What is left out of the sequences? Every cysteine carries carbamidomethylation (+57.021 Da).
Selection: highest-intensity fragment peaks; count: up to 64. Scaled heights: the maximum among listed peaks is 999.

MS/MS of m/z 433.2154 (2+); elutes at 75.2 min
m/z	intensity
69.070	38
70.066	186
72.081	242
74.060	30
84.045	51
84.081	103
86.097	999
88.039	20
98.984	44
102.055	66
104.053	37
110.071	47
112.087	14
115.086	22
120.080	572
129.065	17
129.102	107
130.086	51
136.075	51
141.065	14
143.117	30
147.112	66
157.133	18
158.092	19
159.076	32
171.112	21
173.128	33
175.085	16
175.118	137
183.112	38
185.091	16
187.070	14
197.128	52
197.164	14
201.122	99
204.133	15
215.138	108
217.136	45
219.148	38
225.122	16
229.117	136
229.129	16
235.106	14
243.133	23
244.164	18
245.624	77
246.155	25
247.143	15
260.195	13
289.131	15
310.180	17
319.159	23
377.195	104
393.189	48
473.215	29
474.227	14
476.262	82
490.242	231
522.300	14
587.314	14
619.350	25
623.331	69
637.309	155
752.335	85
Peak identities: y1 = 175.118, y3 = 393.189, y4 = 490.242, y4 2+ = 245.624, y5 = 637.309, y5 2+ = 319.159, y6 = 752.335, b2 = 229.117, y1-NH3 = 158.092, y2-NH3 = 289.131, y4-NH3 = 473.215, a2 = 201.122, int. PS = 185.091, immonium P = 70.066, immonium L/I = 86.097, immonium D = 88.039, immonium M = 104.053, immonium R-NH3 = 112.087, immonium F = 120.080
Sequence: IDFPSMR
Conf.: high
PTMs: none
Elemental formula: C38H60N10O11S
Calculated monoisotopic mass: 864.4164 Da
Intensity explained: 60%
Bonds covered: 5 of 6
Protein's organism: Sparus aurata
Measured neutral mass: 864.416 Da
Residues whose order the peaks leave open: S5-M6

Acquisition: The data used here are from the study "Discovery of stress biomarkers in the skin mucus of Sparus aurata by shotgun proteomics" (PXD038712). Sample organism: Sparus aurata. Recorded for this sample: material: skin mucus; treatment: hypoxia. The protease used was trypsin. Tandem mass spectra were obtained on Q Exactive.